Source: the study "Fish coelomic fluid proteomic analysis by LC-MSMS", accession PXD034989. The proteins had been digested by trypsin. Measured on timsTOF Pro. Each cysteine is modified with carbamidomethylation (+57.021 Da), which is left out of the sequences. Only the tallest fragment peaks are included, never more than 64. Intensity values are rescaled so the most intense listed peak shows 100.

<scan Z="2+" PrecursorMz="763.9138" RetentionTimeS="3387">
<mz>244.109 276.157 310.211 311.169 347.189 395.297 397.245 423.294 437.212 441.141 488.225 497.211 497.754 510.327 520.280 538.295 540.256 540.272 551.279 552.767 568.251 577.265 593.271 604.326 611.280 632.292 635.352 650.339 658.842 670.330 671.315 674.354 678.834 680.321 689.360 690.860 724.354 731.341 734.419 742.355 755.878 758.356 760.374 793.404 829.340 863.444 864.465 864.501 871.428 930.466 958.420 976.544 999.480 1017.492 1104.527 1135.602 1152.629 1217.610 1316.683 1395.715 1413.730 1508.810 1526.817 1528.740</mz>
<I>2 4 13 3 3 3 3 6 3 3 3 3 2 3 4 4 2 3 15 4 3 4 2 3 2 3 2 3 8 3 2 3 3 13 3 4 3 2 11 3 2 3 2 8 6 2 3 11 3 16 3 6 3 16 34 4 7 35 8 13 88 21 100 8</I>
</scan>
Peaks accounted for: {"276.157": "y2", "310.211": "b3", "347.189": "y3", "395.297": "a4", "397.245": "int(PVIS)", "423.294": "b4", "437.212": "int(HIEG)", "510.327": "b5", "551.279": "y5", "552.767": "y10++", "650.339": "y12-NH3++", "658.842": "y12++", "680.321": "y6", "690.860": "b13++", "734.419": "b7", "793.404": "y7", "930.466": "y8", "976.544": "b9", "999.480": "y9-H2O", "1017.492": "y9", "1104.527": "y10", "1217.610": "y11", "1316.683": "y12", "1395.715": "y13-H2O", "1413.730": "y13", "1526.817": "precursor"}
ID: LPVISSHIEGFAEK [near certain, 99%]
Modifications: none
Mass error: -0.7 ppm
Bond coverage: 12 of 13
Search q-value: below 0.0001
Observed mass: 1525.813 Da